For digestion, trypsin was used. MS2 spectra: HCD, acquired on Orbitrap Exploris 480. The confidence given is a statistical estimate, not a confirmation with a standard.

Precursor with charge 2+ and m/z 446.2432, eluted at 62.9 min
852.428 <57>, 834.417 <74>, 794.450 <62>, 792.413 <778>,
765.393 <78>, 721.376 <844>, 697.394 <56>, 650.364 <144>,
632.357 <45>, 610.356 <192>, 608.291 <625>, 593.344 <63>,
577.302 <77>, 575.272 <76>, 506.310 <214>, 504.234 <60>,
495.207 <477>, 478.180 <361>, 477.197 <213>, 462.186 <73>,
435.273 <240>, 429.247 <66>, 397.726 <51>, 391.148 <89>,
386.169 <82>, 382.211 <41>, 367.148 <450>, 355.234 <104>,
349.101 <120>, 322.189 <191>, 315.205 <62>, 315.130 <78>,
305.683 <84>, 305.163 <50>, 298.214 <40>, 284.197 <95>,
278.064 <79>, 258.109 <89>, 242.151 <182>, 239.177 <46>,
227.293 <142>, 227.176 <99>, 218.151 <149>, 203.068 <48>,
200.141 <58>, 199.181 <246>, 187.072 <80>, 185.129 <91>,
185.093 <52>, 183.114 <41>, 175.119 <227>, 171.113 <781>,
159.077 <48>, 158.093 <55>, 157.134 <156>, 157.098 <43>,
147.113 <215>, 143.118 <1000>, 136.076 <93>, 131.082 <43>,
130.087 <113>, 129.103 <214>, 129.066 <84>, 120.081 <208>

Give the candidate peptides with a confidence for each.
VALIQC[Methylthio]AK [0.99]

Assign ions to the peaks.
* 129.10 = y1-H2O+
* 130.09 = y1-NH3+
* 143.12 = a2+
* 147.11 = y1+
* 157.13 = int. AL-CO
* 171.11 = b2+
* 185.13 = int. AL
* 199.18 = int. LI-CO
* 200.14 = y2-H2O+
* 218.15 = y2+
* 227.18 = int. LI
* 242.15 = int. IQ
* 278.06 = int. QC[Methylthio]
* 284.20 = b3+
* 298.21 = int. ALI
* 349.10 = int. QC[Methylthio]A
* 355.23 = int. LIQ
* 367.15 = y3+
* 391.15 = int. IQC[Methylthio]
* 462.19 = int. IQC[Methylthio]A
* 477.20 = y4-H2O+
* 478.18 = y4-NH3+
* 495.21 = y4+
* 504.23 = int. LIQC[Methylthio]
* 608.29 = y5+
* 721.38 = y6+
* 792.41 = y7+

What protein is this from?
Protein HIGH CHLOROPHYLL FLUORESCENCE PHENOTYPE 244, chloroplastic (HCF244, O65502), residues 169 to 176 (other genes whose proteins hold it: 1).

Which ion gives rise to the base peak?
m/z 143.118 is due to a2+, that is, the first 2 residues (VA), charge 1+, minus CO.

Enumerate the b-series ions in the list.
b2 and b3.

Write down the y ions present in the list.
y1, y2, y3, y4, y5, y6 and y7.